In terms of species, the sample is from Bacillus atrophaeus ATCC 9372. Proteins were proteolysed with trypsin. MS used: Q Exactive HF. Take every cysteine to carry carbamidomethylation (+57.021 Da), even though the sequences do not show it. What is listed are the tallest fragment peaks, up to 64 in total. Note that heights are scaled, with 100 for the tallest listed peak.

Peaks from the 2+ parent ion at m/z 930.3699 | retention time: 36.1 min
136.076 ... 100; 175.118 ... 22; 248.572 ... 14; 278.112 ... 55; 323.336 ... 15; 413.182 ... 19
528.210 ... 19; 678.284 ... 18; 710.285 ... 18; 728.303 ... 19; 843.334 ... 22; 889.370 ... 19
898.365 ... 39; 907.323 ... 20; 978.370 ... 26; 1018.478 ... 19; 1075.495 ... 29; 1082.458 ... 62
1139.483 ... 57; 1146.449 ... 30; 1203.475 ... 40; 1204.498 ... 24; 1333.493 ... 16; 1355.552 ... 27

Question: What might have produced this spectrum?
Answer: GGYYSEGPAADM[+15.9949]EM[+15.9949]GHR
Chance of being right: 99%

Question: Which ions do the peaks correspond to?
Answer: 136.076 (immonium Y), 175.118 (y1), 278.112 (b3), 528.210 (b5), 678.284 (y13-CH4SO^2+), 710.285 (y13^2+), 843.334 (y7-CH4SO), 898.365 (precursor-CH4SO^2+), 907.323 (y7), 978.370 (y8), 1082.458 (y10-CH4SO), 1139.483 (y11-CH4SO), 1146.449 (y10), 1203.475 (y11), 1355.552 (y13-CH4SO)

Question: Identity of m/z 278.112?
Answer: m/z 278.112 is assigned as b3, that is, the first 3 residues (GGY), charge 1+.

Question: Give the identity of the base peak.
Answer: The peak at m/z 136.076 belongs to immonium Y, i.e. the immonium ion of tyrosine.